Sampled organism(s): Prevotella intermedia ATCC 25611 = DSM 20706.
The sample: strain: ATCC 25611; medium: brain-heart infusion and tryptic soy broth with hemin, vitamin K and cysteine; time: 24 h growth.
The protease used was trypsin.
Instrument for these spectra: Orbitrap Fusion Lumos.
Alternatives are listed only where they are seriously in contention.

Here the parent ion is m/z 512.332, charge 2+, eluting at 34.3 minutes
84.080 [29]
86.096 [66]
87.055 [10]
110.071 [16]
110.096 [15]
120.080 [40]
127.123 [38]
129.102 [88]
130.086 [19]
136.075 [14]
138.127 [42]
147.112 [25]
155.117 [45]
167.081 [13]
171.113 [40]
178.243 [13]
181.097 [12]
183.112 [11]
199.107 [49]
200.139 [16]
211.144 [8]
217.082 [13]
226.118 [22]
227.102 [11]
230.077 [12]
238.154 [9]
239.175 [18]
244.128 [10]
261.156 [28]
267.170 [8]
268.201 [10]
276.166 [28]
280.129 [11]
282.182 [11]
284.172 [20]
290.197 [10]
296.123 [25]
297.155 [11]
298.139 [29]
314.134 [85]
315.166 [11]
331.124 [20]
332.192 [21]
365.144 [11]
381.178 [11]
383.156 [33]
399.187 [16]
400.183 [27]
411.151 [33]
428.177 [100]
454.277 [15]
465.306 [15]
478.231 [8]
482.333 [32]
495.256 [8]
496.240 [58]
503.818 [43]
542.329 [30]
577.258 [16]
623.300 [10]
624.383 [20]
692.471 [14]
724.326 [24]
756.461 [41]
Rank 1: (+26)-KITLPIANK
Estimated probability: 80%
Neutral mass: 1022.649 Da
Peaks accounted for:
- Imm-K-NH3, 84.08
- Imm-L/I, 86.10
- Imm-N, 87.06
- a1, 127.12
- y1-H2O, 129.10
- y1-NH3, 130.09
- y1, 147.11
- b1, 155.12
- y2-NH3, 244.13
- y2, 261.16
- b2, 268.20
- int(PIA), 282.18
- b5 2+, 290.20
- y3-NH3, 315.17
- y3, 332.19
- b4-NH3, 465.31
- b4, 482.33
- precursor-NH3 2+, 503.82
- y5, 542.33
- b6, 692.47
- y7, 756.46